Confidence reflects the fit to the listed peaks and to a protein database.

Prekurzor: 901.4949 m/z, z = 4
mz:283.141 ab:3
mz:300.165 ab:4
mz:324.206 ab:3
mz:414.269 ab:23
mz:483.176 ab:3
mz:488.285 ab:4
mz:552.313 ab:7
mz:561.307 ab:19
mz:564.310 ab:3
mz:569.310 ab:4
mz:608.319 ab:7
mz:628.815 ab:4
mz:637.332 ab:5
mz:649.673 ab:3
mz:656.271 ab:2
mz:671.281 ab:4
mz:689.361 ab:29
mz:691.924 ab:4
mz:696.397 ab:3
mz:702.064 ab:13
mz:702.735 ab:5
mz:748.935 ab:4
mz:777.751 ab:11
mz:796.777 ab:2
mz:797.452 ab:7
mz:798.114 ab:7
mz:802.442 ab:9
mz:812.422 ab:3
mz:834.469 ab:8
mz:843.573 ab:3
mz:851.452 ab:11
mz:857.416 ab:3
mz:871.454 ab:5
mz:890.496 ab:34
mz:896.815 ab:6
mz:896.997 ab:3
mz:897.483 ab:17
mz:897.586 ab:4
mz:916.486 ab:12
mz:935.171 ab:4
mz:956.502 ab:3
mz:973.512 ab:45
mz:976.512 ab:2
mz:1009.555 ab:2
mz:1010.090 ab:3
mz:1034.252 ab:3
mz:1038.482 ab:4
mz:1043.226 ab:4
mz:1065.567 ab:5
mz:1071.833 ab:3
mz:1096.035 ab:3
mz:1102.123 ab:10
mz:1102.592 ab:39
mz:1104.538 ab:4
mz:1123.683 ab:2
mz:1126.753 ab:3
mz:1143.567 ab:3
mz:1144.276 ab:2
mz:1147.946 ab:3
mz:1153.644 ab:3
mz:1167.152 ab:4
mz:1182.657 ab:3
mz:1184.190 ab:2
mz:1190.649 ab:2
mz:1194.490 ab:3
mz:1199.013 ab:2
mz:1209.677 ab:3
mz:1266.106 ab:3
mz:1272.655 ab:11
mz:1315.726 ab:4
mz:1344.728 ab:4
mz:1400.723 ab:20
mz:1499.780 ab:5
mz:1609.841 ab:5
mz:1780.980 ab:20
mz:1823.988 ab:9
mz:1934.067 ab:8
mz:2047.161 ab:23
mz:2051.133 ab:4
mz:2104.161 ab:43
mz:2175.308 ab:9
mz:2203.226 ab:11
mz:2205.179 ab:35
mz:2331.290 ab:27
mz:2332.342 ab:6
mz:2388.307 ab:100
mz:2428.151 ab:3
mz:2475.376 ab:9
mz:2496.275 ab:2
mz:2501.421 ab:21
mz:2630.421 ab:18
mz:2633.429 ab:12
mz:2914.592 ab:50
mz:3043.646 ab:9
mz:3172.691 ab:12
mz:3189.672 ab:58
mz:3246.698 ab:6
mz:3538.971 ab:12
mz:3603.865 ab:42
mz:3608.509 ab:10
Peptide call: VKGSLGATGEIKGPTVGGGLPGIGVQGLEGNLQM[+15.9949]PGIK
Reliability: 0.90
Modifications: oxidation on M34; Molecular formula: C157H268N44O50S; Calculated mass: 3601.9502 Da; Matched intensity: 60%; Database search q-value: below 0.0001; Protein: Neuroblast differentiation-associated protein AHNAK (AHNAK, Q09666); Measured neutral mass: 3601.950 Da; Stretches of unproven order: V1-L20, P21-G22, P35-K38
Explained peaks: y4 at 414.27; y5 at 561.31; y6 at 689.36; y7 at 802.44; y8 at 916.49; y9 at 973.51; y11²⁺ at 608.32; y12 at 1272.66; y13 at 1400.72; y14 at 1499.78; y18 at 1823.99; b20²⁺ at 890.50; b22 at 1934.07; b23 at 2047.16; b24 at 2104.16; b24³⁺ at 702.06; b25 at 2203.23; b25²⁺ at 1102.12; b26 at 2331.29; b27 at 2388.31; b27³⁺ at 796.78; b28 at 2501.42; b28³⁺ at 834.47; b29 at 2630.42; b29²⁺ at 1315.73; b32 at 2914.59; b34 at 3189.67; y32-H2O at 3043.65; b8-H2O at 696.40; b34-NH3 at 3172.69; p-H2O⁴⁺ at 897.00; int PGIGVQ at 552.31

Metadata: Sample from Homo sapiens. Recorded for this sample: material: esophageal biopsy. The enzyme used for digestion was trypsin. The mass spectrometer used for acquisition was timsTOF Pro 2.